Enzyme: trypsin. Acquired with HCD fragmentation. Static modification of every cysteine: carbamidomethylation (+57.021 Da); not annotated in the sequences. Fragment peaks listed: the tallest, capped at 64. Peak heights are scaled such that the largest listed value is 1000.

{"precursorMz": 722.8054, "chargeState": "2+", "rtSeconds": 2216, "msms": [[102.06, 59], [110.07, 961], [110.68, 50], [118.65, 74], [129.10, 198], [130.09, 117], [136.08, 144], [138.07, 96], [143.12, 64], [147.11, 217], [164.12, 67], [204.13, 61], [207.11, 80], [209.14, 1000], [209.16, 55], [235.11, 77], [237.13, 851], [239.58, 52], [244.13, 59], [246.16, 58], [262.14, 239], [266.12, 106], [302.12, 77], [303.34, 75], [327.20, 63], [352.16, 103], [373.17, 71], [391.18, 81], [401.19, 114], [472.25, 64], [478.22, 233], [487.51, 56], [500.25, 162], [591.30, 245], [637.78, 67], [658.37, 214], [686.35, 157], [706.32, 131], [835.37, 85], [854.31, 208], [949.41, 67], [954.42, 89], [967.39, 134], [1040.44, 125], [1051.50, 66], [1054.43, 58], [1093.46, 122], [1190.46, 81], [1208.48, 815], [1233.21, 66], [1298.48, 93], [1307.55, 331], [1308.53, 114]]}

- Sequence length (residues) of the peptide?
  Residue count: 12.

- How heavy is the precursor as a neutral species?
  1443.596 Da, calculated as (m/z − 1.00728) × 2.

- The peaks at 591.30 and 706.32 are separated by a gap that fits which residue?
  Measured gap 115.02 versus residue mass 115.03: a match to aspartate (D).

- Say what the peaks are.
  102.06 (immonium E), 110.07 (immonium H), 129.10 (y1-H2O), 130.09 (y1-NH3), 147.11 (y1), 209.14 (a2), 237.13 (b2), 244.13 (y2-H2O), 262.14 (y2), 352.16 (b3), 373.17 (y3-H2O), 391.18 (y3), 478.22 (y4), 591.30 (y5), 706.32 (y6), 835.37 (y7), 854.31 (b7), 967.39 (b8), 1054.43 (b9), 1093.46 (y9), 1190.46 (y10-H2O), 1208.48 (y10), 1307.55 (y11)

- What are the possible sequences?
  HVDEEEDLSEDK (prob. 0.99)

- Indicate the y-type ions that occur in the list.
  y1, y2, y3, y4, y5, y6, y7, y9, y10 and y11.

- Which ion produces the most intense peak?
  m/z 209.14 is due to a2, that is, the first 2 residues (HV), charge 1+, minus CO.

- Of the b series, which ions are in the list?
  b2, b3, b7, b8 and b9.

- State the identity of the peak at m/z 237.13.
  The identity of the m/z 237.13 peak is b2: the first 2 residues (HV), charge 1+.